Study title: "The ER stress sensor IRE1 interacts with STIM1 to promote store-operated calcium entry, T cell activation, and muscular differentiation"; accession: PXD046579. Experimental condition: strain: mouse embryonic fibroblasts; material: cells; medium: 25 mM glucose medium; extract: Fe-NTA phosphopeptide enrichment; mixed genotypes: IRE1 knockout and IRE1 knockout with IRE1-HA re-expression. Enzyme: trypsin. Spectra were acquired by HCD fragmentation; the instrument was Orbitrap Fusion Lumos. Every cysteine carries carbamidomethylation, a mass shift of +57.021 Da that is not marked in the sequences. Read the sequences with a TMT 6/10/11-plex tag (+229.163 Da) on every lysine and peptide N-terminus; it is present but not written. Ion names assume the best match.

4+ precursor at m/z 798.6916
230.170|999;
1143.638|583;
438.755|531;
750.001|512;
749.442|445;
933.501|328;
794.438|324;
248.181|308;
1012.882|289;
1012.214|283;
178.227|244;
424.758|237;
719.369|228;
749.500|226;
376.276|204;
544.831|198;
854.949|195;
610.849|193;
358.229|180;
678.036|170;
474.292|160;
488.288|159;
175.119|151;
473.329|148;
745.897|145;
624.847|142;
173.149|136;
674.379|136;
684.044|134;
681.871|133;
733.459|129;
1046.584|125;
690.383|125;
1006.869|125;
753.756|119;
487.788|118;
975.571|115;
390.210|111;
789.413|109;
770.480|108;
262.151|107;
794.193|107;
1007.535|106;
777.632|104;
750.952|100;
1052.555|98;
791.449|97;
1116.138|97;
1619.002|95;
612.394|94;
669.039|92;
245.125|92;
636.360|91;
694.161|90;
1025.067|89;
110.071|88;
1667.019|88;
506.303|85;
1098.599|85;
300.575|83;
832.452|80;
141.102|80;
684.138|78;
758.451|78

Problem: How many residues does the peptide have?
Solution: Its length is 21 residues.

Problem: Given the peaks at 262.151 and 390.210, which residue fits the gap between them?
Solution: Observed difference: 128.059. Matching residue: glutamine (Q). Residue mass: 128.059.

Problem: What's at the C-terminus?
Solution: Arginine (R)

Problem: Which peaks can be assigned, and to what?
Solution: {"175.119": "y1 +R", "262.151": "y2 +S", "390.210": "y3 +Q", "719.369": "y6 +TVE", "832.452": "y7 +L", "933.501": "y8 +T", "1046.584": "y9 +I", "1143.638": "y10 +P", "750.952": "y11++ +K", "1052.555": "y16++", "438.755": "b3++ +KCE", "975.571": "b4 +V", "488.288": "b4++", "544.831": "b5++ +L", "624.847": "b6++ +C", "681.871": "b7++ +N", "745.897": "b8++ +Q", "789.413": "b9++ +S", "1025.067": "b11++ +NK", "753.756": "b13+++ +PI", "245.125": "y2-NH3", "794.193": "parent-H2O++++", "794.438": "parent-NH3++++", "230.170": "cleaved tag"}

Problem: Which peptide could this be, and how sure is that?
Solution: KCEVLCNQSNKPITLTVEQSR (confidence 99%)

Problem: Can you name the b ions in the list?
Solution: b3, b4, b5, b6, b7, b8, b9, b11 and b13.

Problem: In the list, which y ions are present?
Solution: y1, y2, y3, y6, y7, y8, y9, y10, y11 and y16.

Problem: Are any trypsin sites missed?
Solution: 1 missed: after K1.

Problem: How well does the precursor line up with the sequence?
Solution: The computed m/z is 798.6925; the error is therefore -1.2 ppm.